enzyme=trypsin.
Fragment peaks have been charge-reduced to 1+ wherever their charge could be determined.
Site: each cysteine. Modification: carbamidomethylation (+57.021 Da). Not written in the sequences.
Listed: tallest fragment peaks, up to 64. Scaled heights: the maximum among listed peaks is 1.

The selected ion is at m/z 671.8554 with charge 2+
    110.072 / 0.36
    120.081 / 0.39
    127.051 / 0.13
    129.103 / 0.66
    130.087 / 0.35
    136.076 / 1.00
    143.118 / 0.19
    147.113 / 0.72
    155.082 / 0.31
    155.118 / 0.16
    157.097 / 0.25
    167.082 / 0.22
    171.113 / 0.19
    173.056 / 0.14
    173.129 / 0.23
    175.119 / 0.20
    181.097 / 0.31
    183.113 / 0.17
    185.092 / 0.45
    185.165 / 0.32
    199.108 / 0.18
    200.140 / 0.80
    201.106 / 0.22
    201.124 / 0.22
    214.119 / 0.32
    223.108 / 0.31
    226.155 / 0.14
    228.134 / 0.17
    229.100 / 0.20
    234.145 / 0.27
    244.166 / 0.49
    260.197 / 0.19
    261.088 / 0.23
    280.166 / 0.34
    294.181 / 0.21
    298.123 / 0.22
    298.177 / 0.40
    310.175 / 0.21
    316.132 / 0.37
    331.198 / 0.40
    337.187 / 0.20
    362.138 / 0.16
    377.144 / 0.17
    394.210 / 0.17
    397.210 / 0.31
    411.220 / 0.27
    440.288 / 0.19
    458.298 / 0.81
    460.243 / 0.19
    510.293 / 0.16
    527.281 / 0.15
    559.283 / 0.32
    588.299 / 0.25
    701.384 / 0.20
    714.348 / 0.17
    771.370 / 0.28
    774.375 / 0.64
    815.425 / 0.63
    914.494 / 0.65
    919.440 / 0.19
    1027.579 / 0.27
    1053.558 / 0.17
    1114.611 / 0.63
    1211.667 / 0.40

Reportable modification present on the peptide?
No, nothing to report.

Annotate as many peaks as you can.
y1	147.113
y2	244.166
y3	331.198
y4	460.243
y5	588.299
y6	701.384
y7	815.425
y8	914.494
y9	1027.579
y10	1114.611
y11	1211.667
b2	229.100
b3	316.132
y1-H2O	129.103
y1-NH3	130.087
y2-H2O	226.155
b3-H2O	298.123
a2	201.106
internal PSL-H2O	280.166
internal PSL	298.177
internal LVNI	440.288

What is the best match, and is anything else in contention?
MPSLVNIQESPK
Probability correct: 0.99